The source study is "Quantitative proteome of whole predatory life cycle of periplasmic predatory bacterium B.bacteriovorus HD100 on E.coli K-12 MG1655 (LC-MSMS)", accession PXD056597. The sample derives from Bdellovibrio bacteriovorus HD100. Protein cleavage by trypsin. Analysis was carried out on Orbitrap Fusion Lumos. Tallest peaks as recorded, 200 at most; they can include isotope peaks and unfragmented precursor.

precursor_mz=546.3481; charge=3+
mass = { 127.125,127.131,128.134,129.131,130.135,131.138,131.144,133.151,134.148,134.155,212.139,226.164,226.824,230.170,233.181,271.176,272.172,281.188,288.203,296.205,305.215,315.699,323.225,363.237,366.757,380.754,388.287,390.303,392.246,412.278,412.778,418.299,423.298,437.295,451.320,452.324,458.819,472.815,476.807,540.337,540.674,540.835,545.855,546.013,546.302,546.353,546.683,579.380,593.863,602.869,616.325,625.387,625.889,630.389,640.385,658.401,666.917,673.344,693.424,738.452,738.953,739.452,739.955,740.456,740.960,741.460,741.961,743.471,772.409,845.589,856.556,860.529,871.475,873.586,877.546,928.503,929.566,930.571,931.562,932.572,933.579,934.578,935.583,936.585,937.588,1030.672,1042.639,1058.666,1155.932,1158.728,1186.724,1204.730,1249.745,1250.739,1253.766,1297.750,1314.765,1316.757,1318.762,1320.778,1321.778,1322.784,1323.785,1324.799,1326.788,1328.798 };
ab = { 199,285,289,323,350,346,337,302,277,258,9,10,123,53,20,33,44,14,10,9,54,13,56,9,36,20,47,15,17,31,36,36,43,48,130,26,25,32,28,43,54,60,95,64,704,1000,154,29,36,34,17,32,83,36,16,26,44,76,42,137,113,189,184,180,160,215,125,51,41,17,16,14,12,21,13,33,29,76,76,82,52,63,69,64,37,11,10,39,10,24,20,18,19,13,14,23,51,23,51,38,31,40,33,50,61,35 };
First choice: (+304.21)-RVSLLANQK(+304.21) - probable
Mods: a TMTpro tag on the N-terminus and a TMTpro tag on K9 | Elemental formula: C60[13C]14H131N17[15N]4O19 | Error: -3.4 ppm | Matched intensity: 52% | Cleavages seen: 5 of 8 | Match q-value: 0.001 | Protein match: Beta sliding clamp (dnaN, Q6MRS0) | Species: Bdellovibrio bacteriovorus | Measured neutral mass: 1636.022 Da | Residues the ladder does not order: R1-L4
Interpreted peaks:
* 546.353 = prec 3+
* 130.135 = reporter ion
* 131.138 = reporter ion
* 131.144 = reporter ion
* 129.131 = reporter ion
* 133.151 = reporter ion
* 128.134 = reporter ion
* 127.131 = reporter ion
* 134.148 = reporter ion
* 134.155 = reporter ion
* 127.125 = reporter ion
* 546.683 = prec 3+ iso1
* 451.320 = y1
* 540.674 = prec-NH3 3+
* 305.215 = whole tag
* 743.471 = b4-NH3
* 437.295 = b5 2+
* 693.424 = y3
* 1058.666 = b7
* 630.389 = b3-NH3
* 593.863 = b8 2+
* 472.815 = b6 2+
* 579.380 = y2
* 452.324 = y1 iso1
* 1158.728 = y8-H2O
* 873.586 = b5
* 380.754 = b4 2+
* 1186.724 = b8
* 845.589 = a5
* 856.556 = b5-NH3
* 877.546 = y5
* 315.699 = b3-NH3 2+
* 1030.672 = a7
* 226.164 = y1 2+